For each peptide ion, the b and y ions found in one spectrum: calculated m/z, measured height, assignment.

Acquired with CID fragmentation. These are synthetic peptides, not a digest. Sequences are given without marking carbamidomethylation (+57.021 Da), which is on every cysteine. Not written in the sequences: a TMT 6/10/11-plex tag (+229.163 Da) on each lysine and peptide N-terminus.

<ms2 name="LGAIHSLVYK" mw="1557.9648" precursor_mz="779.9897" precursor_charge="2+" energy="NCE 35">
<masses>343.254 361.232 376.276 400.276 404.748 471.313 488.295 510.824 539.339 544.837 580.355 584.397 592.355 608.866 638.407 721.456 751.492 808.488 838.524 921.572 975.582 1020.640 1088.667 1159.704 1183.704 1216.725</masses>
<heights>17 3 41 23 2 77 6 3 81 3 2 79 3 6 45 47 42 23 80 28 100 46 35 6 17 30</heights>
<ion>"b1" "b5++" "y1" "b2" "b6++" "b3" "y6++" "b8++" "y2" "y7++" "y8++" "b4" "b9++" "y9++" "y3" "b5" "y4" "b6" "y5" "b7" "y6" "b8" "y7" "y8" "b9" "y9"</ion>
</ms2>

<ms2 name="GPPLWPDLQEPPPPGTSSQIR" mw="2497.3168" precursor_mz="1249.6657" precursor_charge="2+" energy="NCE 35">
<masses>590.326 594.381 780.461 845.448 942.500 992.540 1039.553 1105.624 1106.573 1136.606 1233.683 1265.648 1362.725 1393.707 1459.778 1506.791 1556.831 1621.818 1718.871 1904.950</masses>
<heights>1 14 29 5 9 32 12 5 14 100 4 4 45 4 6 29 1 2 33 5</heights>
<ion>"y5" "b4" "b5" "y8" "y9" "b7" "y10" "b8" "y20++" "y11" "b9" "y12" "b10" "y13" "b11" "y14" "b12" "y15" "y16" "y17"</ion>
</ms2>

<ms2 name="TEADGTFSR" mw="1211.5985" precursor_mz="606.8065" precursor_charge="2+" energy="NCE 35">
<masses>175.119 262.151 331.218 377.180 409.219 460.260 510.267 531.298 567.289 646.325 682.315 703.346 753.353 804.394 882.395 951.462 1038.494</masses>
<heights>2 2 5 3 3 51 3 7 100 98 3 3 12 11 7 8 8</heights>
<ion>"y1" "y2" "b1" "y7++" "y3" "b2" "y4" "b3" "y5" "b4" "y6" "b5" "y7" "b6" "y8" "b7" "b8"</ion>
</ms2>

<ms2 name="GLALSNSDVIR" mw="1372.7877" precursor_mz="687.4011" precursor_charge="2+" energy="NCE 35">
<masses>287.192 288.203 352.190 387.271 400.276 471.313 502.298 584.397 589.330 671.429 703.373 785.472 790.405 872.504 903.489 974.527 987.531 1086.599 1087.611 1199.683</masses>
<heights>13 3 2 71 20 31 3 34 3 10 5 8 23 5 20 27 100 26 17 21</heights>
<ion>"b1" "y2" "y6++" "y3" "b2" "b3" "y4" "b4" "y5" "b5" "y6" "b6" "y7" "b7" "y8" "y9" "b8" "b9" "y10" "b10"</ion>
</ms2>

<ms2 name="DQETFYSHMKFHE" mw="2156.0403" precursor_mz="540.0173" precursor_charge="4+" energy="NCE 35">
<masses>285.119 345.197 353.187 382.197 395.226 432.188 436.552 460.747 473.256 485.574 519.257 529.276 562.271 572.792 575.961 602.298 604.957 619.288 624.983 654.324 670.670 703.346 727.858 778.382 789.446 842.903 850.414 920.486 1013.478</masses>
<heights>8 20 6 3 5 8 27 19 32 24 42 11 3 42 8 58 9 16 29 100 51 34 77 53 5 4 20 4 1</heights>
<ion>"y2" "b1" "y6+++" "y7+++" "y4++" "y3" "y8+++" "y5++" "b2" "y9+++" "y10+++" "y6++" "y11+++" "y7++" "b10+++" "b3" "y12+++" "b8++" "b11+++" "y8++" "b12+++" "b4" "y9++" "y10++" "y4" "y11++" "b5" "y5" "b6"</ion>
</ms2>

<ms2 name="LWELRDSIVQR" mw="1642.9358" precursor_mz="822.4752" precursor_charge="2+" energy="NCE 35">
<masses>303.178 343.254 402.246 493.791 515.330 521.798 529.334 565.314 602.362 621.856 651.352 658.376 671.390 717.389 735.419 771.460</masses>
<heights>1 6 1 4 4 5 6 1 100 2 5 26 5 19 30 5</heights>
<ion>"y2" "b1" "y3" "y8++" "y4" "b6++" "b2" "b7++" "y5" "b8++" "y10++" "b3" "b9++" "y6" "b10++" "b4"</ion>
</ms2>

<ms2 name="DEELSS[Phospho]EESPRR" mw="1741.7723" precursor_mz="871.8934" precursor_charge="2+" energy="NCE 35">
<masses>331.220 345.197 428.273 470.698 474.240 514.214 515.305 570.756 603.282 635.277 644.347 699.798 716.366 773.390 784.838 803.398 940.388 1027.420 1099.439 1140.505 1228.482 1269.547 1398.590 1568.668</masses>
<heights>2 24 9 3 10 3 12 3 16 1 9 10 13 100 10 41 3 4 2 4 9 4 11 5</heights>
<ion>"y2" "b1" "y3" "y7++" "b2" "y8++" "y4" "y9++" "b3" "y10++" "y5" "y11++" "b4" "y6" "b11++" "b5" "y7" "y8" "b7" "y9" "b8" "y10" "y11" "b11"</ion>
</ms2>

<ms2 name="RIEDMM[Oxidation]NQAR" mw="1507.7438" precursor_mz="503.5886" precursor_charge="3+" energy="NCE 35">
<masses>175.119 193.639 246.156 314.703 372.216 374.215 386.271 437.736 441.184 488.258 511.254 568.276 628.398 632.305 635.293 667.823 743.425 766.333 881.360</masses>
<heights>6 2 2 13 100 4 2 6 1 15 3 2 2 12 10 11 2 15 2</heights>
<ion>"y1" "b1++" "y2" "b3++" "b4++" "y3" "b1" "b5++" "y7++" "y4" "b6++" "b7++" "b3" "b8++" "y5" "b9++" "b4" "y6" "y7"</ion>
</ms2>

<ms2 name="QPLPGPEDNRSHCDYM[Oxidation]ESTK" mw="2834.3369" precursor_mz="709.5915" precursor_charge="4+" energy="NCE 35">
<masses>347.203 358.229 376.276 420.720 455.282 477.323 502.252 519.937 564.355 568.366 573.281 591.601 611.623 629.944 639.781 665.418 665.978 667.357 672.958 693.398 714.989 722.440 724.316 751.826 756.667 758.004 779.402 787.014 794.362 819.493 820.697 826.712 840.433 859.418 886.898 916.931 944.412 948.535 998.463 1003.497 1008.933 1057.459 1063.562 1071.980 1085.970 1118.524 1134.497 1136.502</masses>
<heights>2 18 24 5 2 33 6 2 59 28 5 23 86 7 8 3 58 12 3 100 13 9 1 12 34 70 37 54 2 1 11 10 11 6 5 37 3 3 21 6 2 5 13 5 5 3 13 2</heights>
<ion>"y4++" "b1" "y1" "y5++" "b2" "y2" "y6++" "b12+++" "y3" "b3" "b13+++" "y12+++" "b14+++" "y13+++" "y8++" "b4" "b15+++" "b10++" "y14+++" "y4" "b16+++" "b5" "y16+++" "y10++" "y17+++" "b17+++" "b12++" "b18+++" "y18+++" "b6" "b19+++" "y19+++" "y5" "b13++" "y12++" "b14++" "y13++" "b7" "b15++" "y6" "y14++" "y15++" "b8" "b16++" "y16++" "y7" "y17++" "b17++"</ion>
</ms2>

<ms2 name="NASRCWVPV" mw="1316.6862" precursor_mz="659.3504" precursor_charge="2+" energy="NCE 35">
<masses>215.139 329.695 344.213 409.711 415.250 502.282 502.750 552.285 600.811 818.414 903.451 974.488 1004.493 1103.562</masses>
<heights>16 3 3 7 2 3 42 100 16 2 3 6 6 44</heights>
<ion>"y2" "b4++" "b1" "b5++" "b2" "b3" "b6++" "b7++" "b8++" "b5" "y7" "y8" "b6" "b7"</ion>
</ms2>

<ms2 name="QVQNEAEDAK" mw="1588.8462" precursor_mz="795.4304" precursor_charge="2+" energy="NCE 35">
<masses>358.229 376.276 446.235 447.313 457.297 562.340 585.356 691.382 699.399 762.419 828.441 891.462 899.478 1005.505 1028.521 1133.564 1143.548 1214.585 1232.632</masses>
<heights>24 13 4 92 17 13 14 10 14 28 23 7 9 18 17 11 100 8 23</heights>
<ion>"b1" "y1" "y6++" "y2" "b2" "y3" "b3" "y4" "b4" "y5" "b5" "y6" "b6" "y7" "b7" "y8" "b8" "b9" "y9"</ion>
</ms2>